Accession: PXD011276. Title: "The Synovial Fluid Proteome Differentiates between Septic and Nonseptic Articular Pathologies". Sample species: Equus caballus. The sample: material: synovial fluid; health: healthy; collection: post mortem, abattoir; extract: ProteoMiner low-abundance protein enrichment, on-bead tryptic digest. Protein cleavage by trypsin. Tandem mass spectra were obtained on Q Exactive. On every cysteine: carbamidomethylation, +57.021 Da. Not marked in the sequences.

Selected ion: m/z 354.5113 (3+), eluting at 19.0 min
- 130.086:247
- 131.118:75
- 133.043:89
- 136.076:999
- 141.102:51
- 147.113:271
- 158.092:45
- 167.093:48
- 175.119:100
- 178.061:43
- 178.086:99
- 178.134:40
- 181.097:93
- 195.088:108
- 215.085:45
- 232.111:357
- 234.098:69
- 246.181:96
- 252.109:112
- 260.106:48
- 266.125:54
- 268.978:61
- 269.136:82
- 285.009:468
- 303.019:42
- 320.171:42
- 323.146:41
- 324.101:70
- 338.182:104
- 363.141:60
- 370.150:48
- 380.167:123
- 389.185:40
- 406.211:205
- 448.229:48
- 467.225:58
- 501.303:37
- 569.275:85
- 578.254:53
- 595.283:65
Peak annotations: {"147.11": "y1 +K", "246.18": "y2 +V", "406.21": "y3 +C", "569.28": "y4 +Y", "252.11": "b3 +GGH", "380.17": "b4 +Q", "130.09": "y1-NH3", "389.19": "y3-NH3", "234.10": "b3-H2O", "363.14": "b4-NH3", "167.09": "int(GH-CO)", "195.09": "int(GH)", "232.11": "int(CV-CO)", "260.11": "int(CV)", "266.13": "int(HQ)", "323.15": "int(GHQ)", "324.10": "int(YC)", "133.04": "immonium C(cam)", "136.08": "immonium Y"}
Proposed sequence: GGHQLYCVK (99%)
Theoretical neutral mass: 1060.5124 Da
Precursor error: -0.3 ppm
Intensity explained: 65%
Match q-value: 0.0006
Source protein: Complement component C6 (C6, A0A5F5PZ48)
Neutral mass: 1060.512 Da
Order not fixed by the main ion series: G1-H3